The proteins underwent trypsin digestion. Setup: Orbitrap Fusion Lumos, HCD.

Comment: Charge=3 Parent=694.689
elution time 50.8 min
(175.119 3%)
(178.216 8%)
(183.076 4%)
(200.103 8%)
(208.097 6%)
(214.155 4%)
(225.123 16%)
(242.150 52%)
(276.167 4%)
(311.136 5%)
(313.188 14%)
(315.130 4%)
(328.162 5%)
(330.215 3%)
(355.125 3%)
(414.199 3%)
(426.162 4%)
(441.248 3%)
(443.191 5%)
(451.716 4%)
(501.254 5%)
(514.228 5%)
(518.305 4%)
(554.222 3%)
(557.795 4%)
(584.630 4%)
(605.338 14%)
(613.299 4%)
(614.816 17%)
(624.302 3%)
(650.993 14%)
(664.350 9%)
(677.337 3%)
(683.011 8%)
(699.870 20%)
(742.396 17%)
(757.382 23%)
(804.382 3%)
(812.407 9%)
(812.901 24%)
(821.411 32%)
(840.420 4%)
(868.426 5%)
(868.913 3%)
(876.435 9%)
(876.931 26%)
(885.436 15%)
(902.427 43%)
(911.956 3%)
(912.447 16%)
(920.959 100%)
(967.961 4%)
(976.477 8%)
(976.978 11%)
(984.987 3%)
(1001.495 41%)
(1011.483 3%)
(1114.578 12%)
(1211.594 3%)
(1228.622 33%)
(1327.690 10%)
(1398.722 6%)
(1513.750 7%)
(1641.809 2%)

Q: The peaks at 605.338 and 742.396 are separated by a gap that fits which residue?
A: The gap comes to 137.058. The residue that fits is histidine (H), residue mass 137.059.

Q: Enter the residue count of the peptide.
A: Length: 17 residues.

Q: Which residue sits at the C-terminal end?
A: Arginine, symbol R.

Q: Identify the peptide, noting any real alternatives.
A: LQAQQDAVNIVC[Carbamidomethyl]HSK[GG]TR [very high]

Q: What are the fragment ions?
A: 920.96 y15²⁺; 242.15 b2; 902.43 y6; 1001.50 y7; 1228.62 y9; 821.41 y13²⁺; 876.93 y14-NH3²⁺; 812.90 y13-NH3²⁺; 757.38 y12²⁺; 699.87 y11²⁺; 742.40 y5; 614.82 y9²⁺; 225.12 b2-NH3; 912.45 y15-NH3²⁺; 885.44 y14²⁺; 605.34 y4; 313.19 b3; 1114.58 y8; 976.98 y16-NH3²⁺+i; 1327.69 y10; 812.41 y13-H2O²⁺; 664.35 y10²⁺; 876.44 y14-H2O²⁺; 976.48 y16-NH3²⁺; 200.10 internal-QA; 1513.75 y12; 1398.72 y11; 328.16 internal-QAQ; 501.25 y7²⁺; 443.19 internal-AQQD; 315.13 internal-QDA; 214.16 a2; 518.31 y3; 276.17 y2; 557.80 y8²⁺; 451.72 y6²⁺; 911.96 y15-H2O²⁺; 441.25 b4; 414.20 internal-QDAV; 984.99 y16²⁺; 175.12 y1; 1211.59 y9-NH3; 1641.81 y13

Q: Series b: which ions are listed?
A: b2, b3 and b4.

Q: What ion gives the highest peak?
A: That peak, m/z 920.959, is y15²⁺: the last 15 residues (AQQDAVNIVCHSKTR), charge 2+.